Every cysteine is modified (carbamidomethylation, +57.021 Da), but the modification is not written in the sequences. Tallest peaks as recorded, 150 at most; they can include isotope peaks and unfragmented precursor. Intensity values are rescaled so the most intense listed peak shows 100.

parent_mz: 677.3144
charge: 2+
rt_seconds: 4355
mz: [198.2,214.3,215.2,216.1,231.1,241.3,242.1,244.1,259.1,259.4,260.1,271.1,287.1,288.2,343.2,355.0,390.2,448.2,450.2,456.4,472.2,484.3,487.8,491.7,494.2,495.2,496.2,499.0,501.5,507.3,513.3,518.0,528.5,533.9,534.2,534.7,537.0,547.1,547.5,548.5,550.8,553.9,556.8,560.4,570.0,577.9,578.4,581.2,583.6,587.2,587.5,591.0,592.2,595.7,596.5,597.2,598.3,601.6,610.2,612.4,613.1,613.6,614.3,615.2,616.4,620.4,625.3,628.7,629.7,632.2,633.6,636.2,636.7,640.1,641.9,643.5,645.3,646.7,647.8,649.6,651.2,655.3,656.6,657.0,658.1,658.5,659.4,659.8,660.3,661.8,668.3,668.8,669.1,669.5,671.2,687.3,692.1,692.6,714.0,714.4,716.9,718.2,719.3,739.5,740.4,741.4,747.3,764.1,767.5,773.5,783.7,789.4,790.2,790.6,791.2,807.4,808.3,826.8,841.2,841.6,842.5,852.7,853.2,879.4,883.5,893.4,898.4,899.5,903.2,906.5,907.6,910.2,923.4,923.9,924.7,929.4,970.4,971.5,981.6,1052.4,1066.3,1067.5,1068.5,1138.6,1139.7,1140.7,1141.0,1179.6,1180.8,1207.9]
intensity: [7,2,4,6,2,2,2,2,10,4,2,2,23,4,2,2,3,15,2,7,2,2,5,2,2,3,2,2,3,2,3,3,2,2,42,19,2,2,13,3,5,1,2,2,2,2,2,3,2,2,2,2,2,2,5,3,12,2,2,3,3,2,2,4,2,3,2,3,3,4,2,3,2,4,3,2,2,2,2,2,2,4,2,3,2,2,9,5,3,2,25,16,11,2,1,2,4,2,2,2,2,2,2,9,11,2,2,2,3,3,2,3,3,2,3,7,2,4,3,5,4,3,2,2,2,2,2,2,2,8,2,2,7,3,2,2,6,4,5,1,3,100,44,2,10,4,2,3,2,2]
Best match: ASGAPEYMVCIR - high
Molecular formula: C57H92N16O18S2 | Explained intensity: 48% | Cleavages seen: 9 of 11 | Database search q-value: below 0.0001
What each peak is: 198.2 (b3-H2O), 216.1 (b3), 259.1 (a4), 287.1 (b4), 448.2 (y3), 495.2 (b6-H2O), 513.3 (b6), 534.2 (y8++), 547.5 (y4), 548.5 (y4 13C), 598.3 (y10++), 668.3 (precursor-H2O++), 789.4 (b8-H2O), 807.4 (b8), 808.3 (b8 13C), 841.6 (y6), 906.5 (b9), 907.6 (b9 13C), 970.4 (y7), 971.5 (y7 13C), 1066.3 (b10), 1067.5 (y8), 1068.5 (y8 13C), 1138.6 (y9), 1179.6 (b11)

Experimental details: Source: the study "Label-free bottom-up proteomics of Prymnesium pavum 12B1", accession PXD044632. The biological source of the sample is Prymnesium parvum. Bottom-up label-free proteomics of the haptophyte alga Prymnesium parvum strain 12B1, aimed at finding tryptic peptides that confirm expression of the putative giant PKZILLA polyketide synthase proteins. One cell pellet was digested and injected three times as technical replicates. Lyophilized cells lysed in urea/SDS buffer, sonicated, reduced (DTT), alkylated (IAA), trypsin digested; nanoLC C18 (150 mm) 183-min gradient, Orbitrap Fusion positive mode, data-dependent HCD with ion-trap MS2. Conditions of this sample: strain: 12B1; material: lyophilized cell pellet; extract: tryptic peptides (urea/SDS lysate). Protease for the digest: trypsin. The spectra come from Orbitrap Fusion, and fragmentation was by CID. MS2 resolution: low (0.5 m/z tolerance).